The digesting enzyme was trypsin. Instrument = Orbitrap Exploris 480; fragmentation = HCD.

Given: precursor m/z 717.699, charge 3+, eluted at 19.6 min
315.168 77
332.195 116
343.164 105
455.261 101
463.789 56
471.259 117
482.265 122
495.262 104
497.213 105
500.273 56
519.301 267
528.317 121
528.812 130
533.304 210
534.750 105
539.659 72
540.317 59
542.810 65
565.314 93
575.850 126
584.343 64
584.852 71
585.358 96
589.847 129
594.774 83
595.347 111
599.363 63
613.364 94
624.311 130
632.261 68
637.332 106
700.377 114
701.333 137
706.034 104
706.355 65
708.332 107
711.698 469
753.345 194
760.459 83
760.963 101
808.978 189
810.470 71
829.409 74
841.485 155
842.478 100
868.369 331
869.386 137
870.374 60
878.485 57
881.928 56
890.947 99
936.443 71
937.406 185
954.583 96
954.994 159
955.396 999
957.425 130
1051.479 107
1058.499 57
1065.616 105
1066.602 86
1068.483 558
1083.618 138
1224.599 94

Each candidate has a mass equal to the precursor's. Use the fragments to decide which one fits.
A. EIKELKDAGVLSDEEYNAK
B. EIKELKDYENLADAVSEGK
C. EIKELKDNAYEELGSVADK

Best fit: A

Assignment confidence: almost certain
Fragment matches: y8 = 955.396 | y9 = 1068.483 | p-H2O(3+) = 711.698 | y7 = 868.369 | b10-H2O(2+) = 533.304 | y6 = 753.345 | y8-H2O = 937.406 | y17(2+) = 954.994 | b10 = 1083.618 | y5 = 624.311 | b11-H2O(2+) = 589.847 | b4-H2O = 482.265 | y3 = 332.195 | b5-H2O = 595.347 | y9-NH3 = 1051.479 | internal DAGV = 343.164 | b10-H2O = 1065.616 | y9(2+) = 534.750 | y4 = 495.262 | b8-H2O(2+) = 455.261 | y16(2+) = 890.947 | y11 = 1224.599 | b5 = 613.364 | b10-NH3 = 1066.602 | y3-NH3 = 315.168 | b4 = 500.273 | y16-H2O(2+) = 881.928